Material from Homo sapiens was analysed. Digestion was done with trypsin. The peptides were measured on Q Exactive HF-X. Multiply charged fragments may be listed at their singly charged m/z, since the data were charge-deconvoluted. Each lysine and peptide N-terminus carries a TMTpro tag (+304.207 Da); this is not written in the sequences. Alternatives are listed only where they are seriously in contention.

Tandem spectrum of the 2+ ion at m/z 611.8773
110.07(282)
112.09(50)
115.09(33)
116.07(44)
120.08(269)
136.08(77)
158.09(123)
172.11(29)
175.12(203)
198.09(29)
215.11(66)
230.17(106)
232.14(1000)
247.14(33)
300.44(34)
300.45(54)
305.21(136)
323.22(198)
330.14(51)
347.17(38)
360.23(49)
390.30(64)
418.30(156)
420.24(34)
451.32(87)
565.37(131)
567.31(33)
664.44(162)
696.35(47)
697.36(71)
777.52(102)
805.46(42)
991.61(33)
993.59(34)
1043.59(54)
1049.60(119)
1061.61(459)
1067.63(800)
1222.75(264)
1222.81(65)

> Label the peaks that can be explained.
{"175.12": "y1", "232.14": "y2", "347.17": "y3", "805.46": "y7", "418.30": "b1", "565.37": "b2", "664.44": "b3", "777.52": "b4", "991.61": "b6", "158.09": "y1-NH3", "215.11": "y2-NH3", "330.14": "y3-NH3", "390.30": "a1", "1222.75": "p", "247.14": "int(FV)", "360.23": "int(FVL)", "112.09": "imm. R-NH3", "120.08": "imm. F", "305.21": "intact tag"}

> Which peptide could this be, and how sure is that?
1) LFVLVDGR [high]